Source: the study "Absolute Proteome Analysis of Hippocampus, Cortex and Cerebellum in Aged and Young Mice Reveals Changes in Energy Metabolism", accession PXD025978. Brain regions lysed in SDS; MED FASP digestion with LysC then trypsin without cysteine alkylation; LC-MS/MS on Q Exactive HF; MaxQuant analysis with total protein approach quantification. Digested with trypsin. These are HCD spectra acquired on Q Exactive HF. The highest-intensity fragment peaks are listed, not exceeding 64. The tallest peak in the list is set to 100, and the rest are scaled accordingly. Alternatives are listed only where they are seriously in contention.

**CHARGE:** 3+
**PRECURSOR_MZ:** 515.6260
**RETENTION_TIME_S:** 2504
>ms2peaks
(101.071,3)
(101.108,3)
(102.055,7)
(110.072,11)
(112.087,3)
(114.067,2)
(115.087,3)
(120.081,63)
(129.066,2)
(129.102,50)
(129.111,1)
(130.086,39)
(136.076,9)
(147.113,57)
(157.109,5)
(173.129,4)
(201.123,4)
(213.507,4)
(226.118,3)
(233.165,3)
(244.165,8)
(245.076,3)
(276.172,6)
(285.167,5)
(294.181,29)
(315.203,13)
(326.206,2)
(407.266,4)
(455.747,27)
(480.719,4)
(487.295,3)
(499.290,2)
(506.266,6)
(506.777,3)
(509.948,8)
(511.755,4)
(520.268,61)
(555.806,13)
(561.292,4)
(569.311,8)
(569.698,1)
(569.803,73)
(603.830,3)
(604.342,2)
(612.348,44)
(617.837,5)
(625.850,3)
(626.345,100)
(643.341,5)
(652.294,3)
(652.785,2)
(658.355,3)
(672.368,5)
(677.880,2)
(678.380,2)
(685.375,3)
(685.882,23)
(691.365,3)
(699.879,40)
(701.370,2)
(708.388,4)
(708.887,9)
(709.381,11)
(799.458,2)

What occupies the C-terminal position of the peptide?
K, that is, lysine.

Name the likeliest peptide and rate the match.
1. RQPIRGSDEVLFK [almost certain, 99%]

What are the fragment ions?
147.113 y1; 294.181 y2; 407.266 y3; 285.167 b2; 326.206 b5++; 455.747 b8++; 520.268 b9++; 569.803 b10++; 626.345 b11++; 699.879 b12++; 129.102 y1-H2O; 130.086 y1-NH3; 276.172 y2-H2O; 685.882 y12-H2O++; 511.755 b9-NH3++; 561.292 b10-NH3++; 617.837 b11-NH3++; 691.365 b12-NH3++; 509.948 precursor-NH3+++; 226.118 int. QP; 245.076 int. DE; 101.071 immonium Q; 101.108 immonium K; 102.055 immonium E; 112.087 immonium R-NH3; 120.081 immonium F